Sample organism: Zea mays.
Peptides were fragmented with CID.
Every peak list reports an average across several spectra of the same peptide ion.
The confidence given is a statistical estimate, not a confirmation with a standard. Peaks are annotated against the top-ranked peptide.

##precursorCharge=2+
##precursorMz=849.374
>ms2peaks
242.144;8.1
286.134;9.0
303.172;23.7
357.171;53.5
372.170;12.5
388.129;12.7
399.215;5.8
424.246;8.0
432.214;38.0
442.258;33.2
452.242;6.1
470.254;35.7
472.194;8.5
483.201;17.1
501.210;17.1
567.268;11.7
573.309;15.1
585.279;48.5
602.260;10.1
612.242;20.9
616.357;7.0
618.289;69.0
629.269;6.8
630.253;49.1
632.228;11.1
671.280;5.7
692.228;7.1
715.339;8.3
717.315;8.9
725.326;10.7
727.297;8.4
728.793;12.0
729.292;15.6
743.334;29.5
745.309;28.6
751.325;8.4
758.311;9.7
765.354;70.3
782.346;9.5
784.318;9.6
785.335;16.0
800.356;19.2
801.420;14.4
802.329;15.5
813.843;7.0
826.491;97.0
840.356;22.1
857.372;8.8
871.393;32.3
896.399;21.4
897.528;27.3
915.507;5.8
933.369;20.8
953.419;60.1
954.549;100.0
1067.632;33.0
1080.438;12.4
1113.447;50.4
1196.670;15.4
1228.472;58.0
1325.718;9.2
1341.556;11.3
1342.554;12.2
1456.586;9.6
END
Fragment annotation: 303.172 y3 +GAR, 432.214 y4 +E, 618.289 y5 +W, 765.354 y6 +F, 896.399 y7 +M, 953.419 y8 +G, 1113.447 y9 +C(cam), 1228.472 y10 +D, 1341.556 y11 +L, 671.280 y11 2+, 1456.586 y12 +D, 728.793 y12 2+, 785.335 y13 2+ +L, 813.843 y14 2+ +G, 242.144 b3 +AGL, 357.171 b4 +D, 470.254 b5 +L, 585.279 b6 +D, 745.309 b7 +C(cam), 802.329 b8 +G, 933.369 b9 +M, 1080.438 b10 +F, 452.242 b5-H2O, 567.268 b6-H2O, 727.297 b7-H2O, 784.318 b8-H2O, 442.258 a5, 717.315 a7, 840.356 precursor-H2O 2+, 286.134 int GLD, 399.215 int GLDL, 729.292 y12 2+ isotope, 1342.554 y11 isotope
Candidate: AGLDLDC(cam)GMFWEGAR (secure, 99%)
Formula: C73H108N20O23S2
Calculated mass: 1696.7338 Da
Residues whose order the peaks leave open: G13-R15